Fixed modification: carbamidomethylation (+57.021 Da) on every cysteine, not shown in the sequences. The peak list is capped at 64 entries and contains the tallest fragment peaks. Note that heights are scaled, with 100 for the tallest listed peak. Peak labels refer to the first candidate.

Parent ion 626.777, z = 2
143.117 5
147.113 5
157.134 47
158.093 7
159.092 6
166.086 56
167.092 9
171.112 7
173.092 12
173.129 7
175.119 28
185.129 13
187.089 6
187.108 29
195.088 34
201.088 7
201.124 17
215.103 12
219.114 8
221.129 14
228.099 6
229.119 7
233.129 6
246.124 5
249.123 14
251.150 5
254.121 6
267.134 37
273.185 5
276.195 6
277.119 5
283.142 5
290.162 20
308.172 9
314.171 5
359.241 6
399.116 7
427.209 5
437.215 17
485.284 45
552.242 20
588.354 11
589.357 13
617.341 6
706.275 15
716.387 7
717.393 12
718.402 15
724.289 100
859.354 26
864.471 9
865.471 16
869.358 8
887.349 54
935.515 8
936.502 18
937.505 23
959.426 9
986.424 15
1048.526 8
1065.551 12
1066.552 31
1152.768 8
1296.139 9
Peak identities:
  166.086 y1
  267.134 y2
  195.088 b2
  308.172 b3
  437.215 b4
  552.242 b5
  724.289 b7
  887.349 b8
  986.424 b9
  249.123 y2-H2O
  290.162 b3-H2O
  706.275 b7-H2O
  167.092 a2
  859.354 a8
  143.117 GL-CO internal
  171.112 GL internal
  173.129 VT-CO internal
  201.124 VT internal
Candidate: HGLEDGDYVTF 99%
Mods: none
Monoisotopic mass: 1251.5408 Da
Intensity explained: 46%
From protein: Ubiquitin-activating enzyme E1 1 (MMYC01_204846, A0A175W5A8)
Location: 219-229
Taxon: Madurella mycetomatis
Precursor neutral mass: 1251.539 Da
Termini: one end was not made by the enzyme
Residues whose order the peaks leave open: H1-G2, G6-D7

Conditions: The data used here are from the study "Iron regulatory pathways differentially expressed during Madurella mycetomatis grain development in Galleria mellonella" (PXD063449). Sample from Madurella mycetomatis. Sample conditions: strain: MM55; material: mycelia; treatment: iron limitation; time: 7 days; medium: iron-deplete yeast nitrogen base with glucose and glutamine, pH 6.5; extract: SDS lysate, FASP tryptic digest. The digestion used trypsin. These are HCD spectra acquired on Q Exactive.